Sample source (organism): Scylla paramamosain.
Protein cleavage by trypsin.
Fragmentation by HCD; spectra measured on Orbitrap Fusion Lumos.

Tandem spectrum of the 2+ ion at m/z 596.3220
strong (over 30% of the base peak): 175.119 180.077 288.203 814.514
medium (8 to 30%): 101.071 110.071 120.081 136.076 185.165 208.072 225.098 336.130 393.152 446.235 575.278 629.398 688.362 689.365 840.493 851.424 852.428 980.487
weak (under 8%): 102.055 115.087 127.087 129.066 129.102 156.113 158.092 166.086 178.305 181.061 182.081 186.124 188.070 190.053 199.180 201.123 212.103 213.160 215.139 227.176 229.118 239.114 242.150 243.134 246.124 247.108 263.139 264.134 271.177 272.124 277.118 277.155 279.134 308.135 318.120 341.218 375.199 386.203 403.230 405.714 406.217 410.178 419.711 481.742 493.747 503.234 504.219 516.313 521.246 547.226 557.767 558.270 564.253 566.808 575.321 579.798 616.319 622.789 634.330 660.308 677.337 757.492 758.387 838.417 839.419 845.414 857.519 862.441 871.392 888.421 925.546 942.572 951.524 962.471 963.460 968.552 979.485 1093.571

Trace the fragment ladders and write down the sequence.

Since the precursor at m/z 596.3220 has charge 2+, its neutral mass is 1190.629 Da.

y series, read from the C-terminus, starting from water plus a proton (19.018):
y1 175.119: +156.101 = R
y3 375.199: +200.080 = tentatively A + E, or C + P, order unknown
y4 446.235: +71.036 = A
y5 575.278: +129.043 = E
y6 688.362: +113.084 = L/I
y7 851.424: +163.062 = Y
y8 979.485: +128.061 = Q
Step from the last y ion to MH+: 212.15 = tentatively L/I + V, order unknown

The b series goes from the N-terminus, and its starting value is a proton (1.007):
b2 213.160: +212.153 = tentatively L/I + V, order unknown
b3 341.218: +128.058 = Q

Together the steps give (212.153 Da)QYLEA(200.080 Da)R, with each open stretch written as its mass. L = Leu or Ile.

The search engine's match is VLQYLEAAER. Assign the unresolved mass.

VL weighs 212.152, for the gap of 212.153.
AE weighs 200.080, for the gap of 200.080.
Its calculated mass is 1190.630 Da, and the precursor gives 1190.629.

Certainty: near certain
Ions assigned: 175.12 [y(1)] | 375.20 [y(3)] | 446.24 [y(4)] | 575.28 [y(5)] | 688.36 [y(6)] | 851.42 [y(7)] | 979.49 [y(8)] | 213.16 [b(2)] | 341.22 [b(3)] | 158.09 [y(1)-NH3] | 279.13 [y(5)-H2O²⁺] | 185.17 [a(2)] | 101.07 [Q immonium] | 102.06 [E immonium] | 136.08 [Y immonium]